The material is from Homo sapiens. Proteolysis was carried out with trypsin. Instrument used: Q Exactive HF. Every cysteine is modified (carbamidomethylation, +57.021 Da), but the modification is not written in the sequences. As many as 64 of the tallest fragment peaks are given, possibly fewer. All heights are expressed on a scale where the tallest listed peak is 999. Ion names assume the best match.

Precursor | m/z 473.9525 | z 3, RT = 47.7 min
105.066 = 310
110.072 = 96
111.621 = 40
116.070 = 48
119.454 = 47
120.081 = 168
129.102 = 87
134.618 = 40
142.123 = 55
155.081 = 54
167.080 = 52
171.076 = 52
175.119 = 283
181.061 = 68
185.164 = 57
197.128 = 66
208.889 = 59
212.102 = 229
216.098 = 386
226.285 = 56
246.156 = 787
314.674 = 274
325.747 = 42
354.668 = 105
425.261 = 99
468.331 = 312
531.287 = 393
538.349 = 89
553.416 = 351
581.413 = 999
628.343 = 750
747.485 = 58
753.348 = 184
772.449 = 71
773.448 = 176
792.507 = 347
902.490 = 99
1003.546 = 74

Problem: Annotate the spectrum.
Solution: b5 at 581.413; y2 at 246.156; y6 at 628.343; y5 at 531.287; a5 at 553.416; b7 at 792.507; b4 at 468.331; y1 at 175.119; y6++ at 314.674; internal PN at 212.102; internal PG at 155.081

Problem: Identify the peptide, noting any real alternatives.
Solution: VRLVLPNPGLDAR, probability 99%

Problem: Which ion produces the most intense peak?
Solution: The peak at m/z 581.413 is assigned to b5, which represents the first 5 residues (VRLVL), charge 1+.

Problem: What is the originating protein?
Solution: Sodium-dependent neutral amino acid transporter B(0)AT1 (SLC6A19, Q695T7), residues 2 to 14.